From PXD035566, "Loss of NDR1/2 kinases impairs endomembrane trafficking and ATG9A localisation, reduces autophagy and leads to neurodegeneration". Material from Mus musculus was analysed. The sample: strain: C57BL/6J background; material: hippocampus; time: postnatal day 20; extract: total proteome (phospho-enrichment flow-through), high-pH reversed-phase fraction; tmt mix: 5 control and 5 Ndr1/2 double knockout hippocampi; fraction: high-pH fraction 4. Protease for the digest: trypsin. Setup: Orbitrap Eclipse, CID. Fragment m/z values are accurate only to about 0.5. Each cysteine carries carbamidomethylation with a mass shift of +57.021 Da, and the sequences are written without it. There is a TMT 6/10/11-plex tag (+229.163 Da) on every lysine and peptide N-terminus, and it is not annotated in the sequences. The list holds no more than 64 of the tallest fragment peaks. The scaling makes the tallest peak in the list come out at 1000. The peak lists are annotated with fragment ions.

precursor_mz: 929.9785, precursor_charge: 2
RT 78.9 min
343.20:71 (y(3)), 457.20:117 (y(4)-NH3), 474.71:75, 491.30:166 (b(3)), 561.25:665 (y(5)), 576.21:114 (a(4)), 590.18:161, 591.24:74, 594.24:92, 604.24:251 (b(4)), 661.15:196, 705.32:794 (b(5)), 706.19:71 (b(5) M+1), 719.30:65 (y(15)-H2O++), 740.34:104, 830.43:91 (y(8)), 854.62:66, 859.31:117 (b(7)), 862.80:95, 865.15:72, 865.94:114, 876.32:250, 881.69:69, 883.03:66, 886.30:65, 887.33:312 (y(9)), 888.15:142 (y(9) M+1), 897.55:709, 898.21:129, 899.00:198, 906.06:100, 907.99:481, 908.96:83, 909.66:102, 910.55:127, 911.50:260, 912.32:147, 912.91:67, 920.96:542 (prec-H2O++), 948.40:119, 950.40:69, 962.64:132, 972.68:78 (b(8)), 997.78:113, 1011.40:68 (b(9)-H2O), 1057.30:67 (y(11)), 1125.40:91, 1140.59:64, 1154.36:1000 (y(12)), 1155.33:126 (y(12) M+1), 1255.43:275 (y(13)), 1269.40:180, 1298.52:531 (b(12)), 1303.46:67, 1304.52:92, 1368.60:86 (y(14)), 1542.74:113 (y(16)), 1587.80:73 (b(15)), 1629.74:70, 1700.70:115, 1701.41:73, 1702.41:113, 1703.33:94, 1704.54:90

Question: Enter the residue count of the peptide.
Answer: Length: 17 residues.

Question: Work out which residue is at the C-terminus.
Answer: Arginine (R).

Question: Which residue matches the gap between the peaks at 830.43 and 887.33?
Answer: Here the gap is 56.90, a match for glycine (G) with its residue mass of 57.02.

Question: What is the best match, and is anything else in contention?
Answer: SSSLTPGLGGPDSMAPR, probability 99%

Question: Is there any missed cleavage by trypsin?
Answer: None were missed.

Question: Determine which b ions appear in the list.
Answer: b3, b4, b5, b7, b8, b12 and b15.

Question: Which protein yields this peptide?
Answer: Protein shisa-7 (Shisa7, Q8C3Q5), residues 248 to 264.